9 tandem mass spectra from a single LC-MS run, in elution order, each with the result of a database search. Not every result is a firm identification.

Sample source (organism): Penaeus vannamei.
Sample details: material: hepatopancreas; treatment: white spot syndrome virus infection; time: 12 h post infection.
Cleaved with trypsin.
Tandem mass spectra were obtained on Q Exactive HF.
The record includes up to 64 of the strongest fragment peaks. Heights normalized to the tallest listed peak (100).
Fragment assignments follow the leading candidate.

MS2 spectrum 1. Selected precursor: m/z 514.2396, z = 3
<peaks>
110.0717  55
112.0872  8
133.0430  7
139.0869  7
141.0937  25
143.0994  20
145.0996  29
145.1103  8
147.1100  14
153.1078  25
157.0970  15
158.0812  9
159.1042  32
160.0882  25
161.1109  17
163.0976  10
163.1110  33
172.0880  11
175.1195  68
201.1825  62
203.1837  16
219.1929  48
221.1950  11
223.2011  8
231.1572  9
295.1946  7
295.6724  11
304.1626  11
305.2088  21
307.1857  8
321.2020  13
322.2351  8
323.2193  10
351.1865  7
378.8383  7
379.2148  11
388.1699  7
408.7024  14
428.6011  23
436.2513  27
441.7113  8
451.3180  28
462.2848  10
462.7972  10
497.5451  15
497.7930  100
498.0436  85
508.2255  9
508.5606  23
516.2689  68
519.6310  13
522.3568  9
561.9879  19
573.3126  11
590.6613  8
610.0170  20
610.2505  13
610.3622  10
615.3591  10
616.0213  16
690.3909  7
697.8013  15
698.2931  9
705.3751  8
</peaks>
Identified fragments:
ion	m/z
y1 +R	175.1195
y3 +GF	379.2148
y4 +H	516.2689
b1 2+ +[iTRAQ8plex]-R	231.1572
prec-NH3 3+	508.5606
imm(H)	110.0717
imm(R-NH3)	112.0872
imm(C(cam))	133.0430
Suggested sequence: [iTRAQ8plex]-RC[Carbamidomethyl]EC[Carbamidomethyl]DHGFR
Probability correct: 0.95
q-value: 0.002
Order not fixed by the main ion series: C2-D5, G7-F8

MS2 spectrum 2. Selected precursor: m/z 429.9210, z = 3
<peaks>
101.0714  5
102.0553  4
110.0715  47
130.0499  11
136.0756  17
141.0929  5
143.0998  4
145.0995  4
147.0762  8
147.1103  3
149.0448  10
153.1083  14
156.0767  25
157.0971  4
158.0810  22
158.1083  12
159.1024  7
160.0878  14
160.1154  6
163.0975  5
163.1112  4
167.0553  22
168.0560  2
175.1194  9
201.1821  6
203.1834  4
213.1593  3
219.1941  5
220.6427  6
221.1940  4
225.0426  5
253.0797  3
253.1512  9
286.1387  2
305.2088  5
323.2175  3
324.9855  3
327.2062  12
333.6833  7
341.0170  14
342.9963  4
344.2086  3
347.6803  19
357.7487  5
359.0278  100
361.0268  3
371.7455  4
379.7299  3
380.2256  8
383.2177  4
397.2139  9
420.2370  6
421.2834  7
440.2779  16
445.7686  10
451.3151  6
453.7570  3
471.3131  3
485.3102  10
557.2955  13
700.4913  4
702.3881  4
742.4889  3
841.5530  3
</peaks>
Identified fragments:
ion	m/z
y1 +H	156.0767
b4	742.4889
b4 2+	371.7455
b5 +V	841.5530
b5 2+	421.2834
b6 2+ +Q	485.3102
imm(Q)	101.0714
imm(H)	110.0715
imm(Y)	136.0756
Suggested sequence: [iTRAQ8plex]-RPAIVQYH
Probability correct: 0.25

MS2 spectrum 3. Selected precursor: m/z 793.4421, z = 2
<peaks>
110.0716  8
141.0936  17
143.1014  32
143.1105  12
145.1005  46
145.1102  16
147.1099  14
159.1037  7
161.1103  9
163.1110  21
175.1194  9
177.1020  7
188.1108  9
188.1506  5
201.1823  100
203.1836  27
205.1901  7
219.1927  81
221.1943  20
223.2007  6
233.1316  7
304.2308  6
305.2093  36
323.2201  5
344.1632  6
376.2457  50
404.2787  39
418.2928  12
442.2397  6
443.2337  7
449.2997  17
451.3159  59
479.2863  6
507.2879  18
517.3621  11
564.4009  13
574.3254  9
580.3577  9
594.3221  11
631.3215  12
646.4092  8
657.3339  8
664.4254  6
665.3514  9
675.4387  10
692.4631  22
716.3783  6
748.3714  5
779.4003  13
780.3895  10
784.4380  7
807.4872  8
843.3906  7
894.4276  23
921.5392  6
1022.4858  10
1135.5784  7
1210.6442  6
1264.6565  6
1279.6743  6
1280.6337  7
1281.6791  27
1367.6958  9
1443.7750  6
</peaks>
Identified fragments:
ion	m/z
y1 +K[iTRAQ8plex]	451.3159
y2 +L	564.4009
y3 +Q	692.4631
y4 +N[Deamidated]	807.4872
y5 +N	921.5392
y8 +MSA	1210.6442
b1 +[iTRAQ8plex]-A	376.2457
b2 +M	507.2879
b3 +S	594.3221
b4 +A	665.3514
b5 +N	779.4003
b6 +N[Deamidated]	894.4276
b7 +Q	1022.4858
b8 +L	1135.5784
y3-NH3	675.4387
a2	479.2863
prec-H2O 2+	784.4380
whole tag	305.2093
Suggested sequence: [iTRAQ8plex]-AMSANN[Deamidated]QLK[iTRAQ8plex]
Probability correct: 0.99
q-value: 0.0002
Order not fixed by the main ion series: none

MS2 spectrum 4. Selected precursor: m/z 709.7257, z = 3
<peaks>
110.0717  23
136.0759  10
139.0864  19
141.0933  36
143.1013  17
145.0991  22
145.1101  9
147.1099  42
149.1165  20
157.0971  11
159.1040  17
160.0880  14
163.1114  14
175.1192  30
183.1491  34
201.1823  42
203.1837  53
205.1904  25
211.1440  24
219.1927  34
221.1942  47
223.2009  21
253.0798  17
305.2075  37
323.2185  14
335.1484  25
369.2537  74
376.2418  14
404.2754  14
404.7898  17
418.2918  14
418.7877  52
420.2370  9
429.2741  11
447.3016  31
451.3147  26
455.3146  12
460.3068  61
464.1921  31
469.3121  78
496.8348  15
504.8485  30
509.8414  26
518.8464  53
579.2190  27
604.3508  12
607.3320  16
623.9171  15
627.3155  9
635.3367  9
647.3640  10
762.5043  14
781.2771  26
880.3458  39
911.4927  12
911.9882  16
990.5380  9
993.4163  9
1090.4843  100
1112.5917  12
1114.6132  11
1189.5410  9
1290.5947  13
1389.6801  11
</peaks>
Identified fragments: none
Suggested sequence: not identified

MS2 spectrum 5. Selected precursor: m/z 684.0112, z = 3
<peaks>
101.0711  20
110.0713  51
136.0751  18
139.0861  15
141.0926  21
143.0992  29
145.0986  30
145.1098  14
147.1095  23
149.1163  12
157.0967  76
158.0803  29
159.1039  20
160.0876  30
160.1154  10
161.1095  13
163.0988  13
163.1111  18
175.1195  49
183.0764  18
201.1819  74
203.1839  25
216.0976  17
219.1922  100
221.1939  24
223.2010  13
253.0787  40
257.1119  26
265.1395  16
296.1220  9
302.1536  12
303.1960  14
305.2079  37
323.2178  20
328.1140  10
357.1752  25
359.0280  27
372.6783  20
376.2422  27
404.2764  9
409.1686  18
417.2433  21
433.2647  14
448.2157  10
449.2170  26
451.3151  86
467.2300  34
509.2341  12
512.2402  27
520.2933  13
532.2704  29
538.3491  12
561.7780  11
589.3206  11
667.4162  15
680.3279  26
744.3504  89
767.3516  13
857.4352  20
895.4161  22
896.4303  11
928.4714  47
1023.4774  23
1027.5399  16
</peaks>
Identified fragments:
ion	m/z
y1 +R	175.1195
y3 +LE	417.2433
y4 +D	532.2704
y6 +PD	744.3504
y6 2+	372.6783
y7 +I	857.4352
y8 +A	928.4714
y9 +V	1027.5399
b2 +[iTRAQ8plex]-AG	433.2647
b3 +S	520.2933
b4 +C[Carbamidomethyl]	680.3279
b5 +S	767.3516
b6 +Q	895.4161
b7 +Q	1023.4774
internal-PDD	328.1140
imm(Q)	101.0711
Suggested sequence: [iTRAQ8plex]-AGSC[Carbamidomethyl]SQQVAIPDDLER
Probability correct: 0.75

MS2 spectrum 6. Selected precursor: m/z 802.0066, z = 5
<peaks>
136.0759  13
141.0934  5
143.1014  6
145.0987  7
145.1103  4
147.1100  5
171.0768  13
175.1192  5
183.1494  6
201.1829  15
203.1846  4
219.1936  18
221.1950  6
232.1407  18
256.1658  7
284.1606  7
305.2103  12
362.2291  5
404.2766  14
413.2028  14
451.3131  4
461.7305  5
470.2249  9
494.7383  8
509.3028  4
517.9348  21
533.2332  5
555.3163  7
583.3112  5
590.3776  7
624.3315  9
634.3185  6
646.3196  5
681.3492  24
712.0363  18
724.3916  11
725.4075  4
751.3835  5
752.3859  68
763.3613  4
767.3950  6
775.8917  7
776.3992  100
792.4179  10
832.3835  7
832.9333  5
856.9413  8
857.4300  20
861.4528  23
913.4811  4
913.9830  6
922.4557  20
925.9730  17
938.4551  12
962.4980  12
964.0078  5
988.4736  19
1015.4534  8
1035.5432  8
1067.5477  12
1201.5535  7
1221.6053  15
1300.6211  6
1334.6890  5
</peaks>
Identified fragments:
ion	m/z
y1 +R	175.1192
y6	634.3185
y7 +E	763.3613
y9 +PQ	988.4736
y9 2+	494.7383
y11 2+ +YK[iTRAQ8plex]	792.4179
y12 2+ +E	856.9413
y13 2+ +L	913.4811
y14 2+ +T	964.0078
y28 5+	751.3835
imm(Y)	136.0759
whole tag	305.2103
y13 2+ 13C	913.9830
Suggested sequence: VGPIDNSGYSNADK[iTRAQ8plex]EDITLEYK[iTRAQ8plex]PQEGTTAER
Probability correct: 0.90
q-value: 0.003
Order not fixed by the main ion series: V1-P3, I4-I17, Y21-K22, P23-Q24, G26-E30

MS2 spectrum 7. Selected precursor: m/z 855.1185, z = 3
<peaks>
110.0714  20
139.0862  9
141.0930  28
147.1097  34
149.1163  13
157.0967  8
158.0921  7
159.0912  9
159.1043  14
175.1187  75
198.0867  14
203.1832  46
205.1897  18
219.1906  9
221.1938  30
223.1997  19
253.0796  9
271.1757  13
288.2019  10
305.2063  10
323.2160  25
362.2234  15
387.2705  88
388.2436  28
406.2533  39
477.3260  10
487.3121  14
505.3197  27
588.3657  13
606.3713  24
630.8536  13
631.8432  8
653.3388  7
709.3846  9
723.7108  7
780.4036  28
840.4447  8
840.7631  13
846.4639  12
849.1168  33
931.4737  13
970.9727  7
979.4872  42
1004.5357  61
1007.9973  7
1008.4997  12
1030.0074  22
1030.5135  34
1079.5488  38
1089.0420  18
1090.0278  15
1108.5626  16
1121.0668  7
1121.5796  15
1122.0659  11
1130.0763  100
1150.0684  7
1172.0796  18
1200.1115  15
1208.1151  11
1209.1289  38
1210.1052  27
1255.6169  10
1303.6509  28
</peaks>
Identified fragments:
ion	m/z
y1 +R	175.1187
y2 +L	288.2019
y3 +V	387.2705
y8	846.4639
y10 +SA	1004.5357
y13 +PSD	1303.6509
y19 2+	979.4872
y20 2+ +T	1030.0074
y21 2+ +V	1079.5488
b1 +[iTRAQ8plex]-T	406.2533
b2 +V	505.3197
b3 +T	606.3713
b9 2+	630.8536
b12 2+ +PSD	780.4036
b16 2+	931.4737
b19 2+ +ISD	1089.0420
y1-NH3	158.0921
y2-NH3	271.1757
y19-NH3 2+	970.9727
b2-H2O	487.3121
b3-H2O	588.3657
b20-NH3 2+	1130.0763
a2	477.3260
prec-H2O 3+	849.1168
imm(W)	159.0912
y20 2+ 13C	1030.5135
Suggested sequence: [iTRAQ8plex]-TVTPTGWGRPSDSASGISDVLR
Probability correct: 0.90
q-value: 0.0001
Order not fixed by the main ion series: P4-R9, P10-D12, S13-A14, S15-G16, I17-D19

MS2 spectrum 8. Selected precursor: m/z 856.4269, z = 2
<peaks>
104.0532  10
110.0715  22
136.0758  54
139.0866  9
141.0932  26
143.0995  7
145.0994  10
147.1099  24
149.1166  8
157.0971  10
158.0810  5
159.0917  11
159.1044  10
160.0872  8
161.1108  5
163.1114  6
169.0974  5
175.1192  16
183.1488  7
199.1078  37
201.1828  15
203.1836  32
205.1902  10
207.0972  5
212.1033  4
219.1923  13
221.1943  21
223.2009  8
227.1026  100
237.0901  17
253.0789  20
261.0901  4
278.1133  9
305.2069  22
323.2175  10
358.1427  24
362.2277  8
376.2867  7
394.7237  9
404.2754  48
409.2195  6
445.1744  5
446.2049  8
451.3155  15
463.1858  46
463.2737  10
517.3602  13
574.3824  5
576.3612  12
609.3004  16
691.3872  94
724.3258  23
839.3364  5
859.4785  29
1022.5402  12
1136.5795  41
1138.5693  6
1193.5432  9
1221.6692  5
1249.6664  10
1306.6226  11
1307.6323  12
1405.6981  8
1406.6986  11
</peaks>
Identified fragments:
ion	m/z
y2 +MS	237.0901
y4 +PE	463.1858
b1 +[iTRAQ8plex]-G	362.2277
b2 +T	463.2737
b3 +I	576.3612
b4 +D	691.3872
b6 +PA	859.4785
b7 +Y	1022.5402
b8 +N	1136.5795
b9 +I	1249.6664
y4-H2O	445.1744
a9	1221.6692
internal-PEM	358.1427
imm(M)	104.0532
imm(Y)	136.0758
Suggested sequence: [iTRAQ8plex]-GTIDPAYNIPEMS
Probability correct: 0.99
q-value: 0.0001
Order not fixed by the main ion series: P5-A6, P10-E11, M12-S13

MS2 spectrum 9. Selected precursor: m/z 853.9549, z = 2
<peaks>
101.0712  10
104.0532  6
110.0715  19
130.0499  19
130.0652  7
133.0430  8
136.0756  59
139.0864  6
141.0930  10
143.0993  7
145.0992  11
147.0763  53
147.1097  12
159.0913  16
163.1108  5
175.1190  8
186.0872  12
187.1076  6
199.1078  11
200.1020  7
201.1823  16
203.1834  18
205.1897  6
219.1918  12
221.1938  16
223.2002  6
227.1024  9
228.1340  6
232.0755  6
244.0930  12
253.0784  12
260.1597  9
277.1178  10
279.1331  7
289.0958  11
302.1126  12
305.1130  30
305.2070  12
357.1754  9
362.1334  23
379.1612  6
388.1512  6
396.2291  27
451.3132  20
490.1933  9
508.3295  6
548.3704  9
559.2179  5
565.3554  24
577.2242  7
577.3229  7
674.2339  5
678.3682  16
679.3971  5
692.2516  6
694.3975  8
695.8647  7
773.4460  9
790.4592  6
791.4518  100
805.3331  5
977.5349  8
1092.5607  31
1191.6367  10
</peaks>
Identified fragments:
ion	m/z
y1 +Q	147.0763
y2 +I	260.1597
b3 +[iTRAQ8plex]-SAN	577.3229
b4 +T	678.3682
b5 +L	791.4518
b6 +W	977.5349
b7 +D	1092.5607
b8 +V	1191.6367
y1-NH3	130.0499
b5-H2O	773.4460
imm(Q)	101.0712
imm(W)	159.0913
Suggested sequence: [iTRAQ8plex]-SANTLWDVQAGIQ
Probability correct: 0.99
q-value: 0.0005
Order not fixed by the main ion series: S1-N3, Q9-G11